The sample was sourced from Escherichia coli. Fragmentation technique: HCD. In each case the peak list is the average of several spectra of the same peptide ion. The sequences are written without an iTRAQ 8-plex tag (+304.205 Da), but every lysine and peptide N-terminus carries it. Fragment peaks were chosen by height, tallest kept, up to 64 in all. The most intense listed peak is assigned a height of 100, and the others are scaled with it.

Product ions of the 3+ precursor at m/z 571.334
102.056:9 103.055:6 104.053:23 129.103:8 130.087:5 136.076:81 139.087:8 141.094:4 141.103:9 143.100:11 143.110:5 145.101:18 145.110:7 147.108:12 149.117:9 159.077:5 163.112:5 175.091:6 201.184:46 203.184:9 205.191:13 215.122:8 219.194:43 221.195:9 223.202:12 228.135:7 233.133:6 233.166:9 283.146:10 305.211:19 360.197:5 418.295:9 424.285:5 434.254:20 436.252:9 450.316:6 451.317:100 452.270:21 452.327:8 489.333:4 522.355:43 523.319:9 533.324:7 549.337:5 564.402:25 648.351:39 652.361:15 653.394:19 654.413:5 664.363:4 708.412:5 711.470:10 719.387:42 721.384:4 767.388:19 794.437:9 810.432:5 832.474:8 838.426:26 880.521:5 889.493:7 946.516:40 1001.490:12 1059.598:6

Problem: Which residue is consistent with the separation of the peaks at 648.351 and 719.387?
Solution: Subtraction gives 71.036, which matches the residue mass of alanine (A) (71.037).

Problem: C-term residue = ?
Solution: That is lysine (K).

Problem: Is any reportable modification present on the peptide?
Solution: No, none to report.

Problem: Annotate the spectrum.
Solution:
102.06 → E immonium
104.05 → M immonium
228.14 → int LGG
305.21 → whole tag
434.25 → b1
451.32 → y1
452.33 → y1 M+1
522.36 → y2
533.32 → b2
648.35 → b3
653.39 → y3
719.39 → b4
832.47 → b5
880.52 → y6
889.49 → b6
946.52 → b7
1059.60 → b8

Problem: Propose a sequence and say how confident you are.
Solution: EVDALGGLMAK
Conf.: 99%

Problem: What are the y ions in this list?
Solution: y1, y2, y3 and y6.

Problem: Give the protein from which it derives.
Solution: tRNA uridine 5-carboxymethylaminomethyl modification enzyme MnmG (mnmG, P0A6U3), residues 62 to 72.

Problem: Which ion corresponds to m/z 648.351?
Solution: m/z 648.351 is due to b3, that is, the first 3 residues (EVD), charge 1+.